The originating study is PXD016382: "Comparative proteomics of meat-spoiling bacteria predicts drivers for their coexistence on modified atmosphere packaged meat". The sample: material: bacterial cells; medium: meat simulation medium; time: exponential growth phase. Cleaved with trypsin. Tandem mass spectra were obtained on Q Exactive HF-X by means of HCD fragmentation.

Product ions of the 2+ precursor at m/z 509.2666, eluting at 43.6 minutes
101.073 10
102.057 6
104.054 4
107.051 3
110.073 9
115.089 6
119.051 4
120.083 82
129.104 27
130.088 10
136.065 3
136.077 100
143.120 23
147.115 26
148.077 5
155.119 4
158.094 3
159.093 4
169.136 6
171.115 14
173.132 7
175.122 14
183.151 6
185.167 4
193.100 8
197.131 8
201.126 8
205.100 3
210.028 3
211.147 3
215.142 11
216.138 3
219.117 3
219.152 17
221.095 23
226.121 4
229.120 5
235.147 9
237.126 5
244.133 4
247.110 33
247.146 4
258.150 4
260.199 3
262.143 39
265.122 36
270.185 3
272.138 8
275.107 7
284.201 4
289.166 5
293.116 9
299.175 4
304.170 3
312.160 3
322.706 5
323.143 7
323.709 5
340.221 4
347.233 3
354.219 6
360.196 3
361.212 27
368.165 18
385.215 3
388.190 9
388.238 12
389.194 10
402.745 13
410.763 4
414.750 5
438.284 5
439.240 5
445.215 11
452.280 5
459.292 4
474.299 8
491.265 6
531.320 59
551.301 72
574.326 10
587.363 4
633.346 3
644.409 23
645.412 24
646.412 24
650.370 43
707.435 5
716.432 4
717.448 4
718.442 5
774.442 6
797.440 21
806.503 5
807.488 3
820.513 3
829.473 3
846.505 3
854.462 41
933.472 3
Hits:
1) YGFVYVNR, probability 0.99
Modified residues: none; Theoretical neutral mass: 1016.5080 Da; Error: +10.5 ppm; Bonds covered: 7 of 7; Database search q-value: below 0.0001; Order taken from the database: none
Interpreted peaks: imm F = 120.083; imm Y = 136.077; y1-17 = 158.094; y1 = 175.122; a2 = 193.100; b2 = 221.095; y2-17 = 272.138; y2 = 289.166; GFV internal = 304.170; b3 = 368.165; y3 = 388.238; y4 = 551.301; y5-17 = 633.346; y5 = 650.370; y6 = 797.440; y7 = 854.462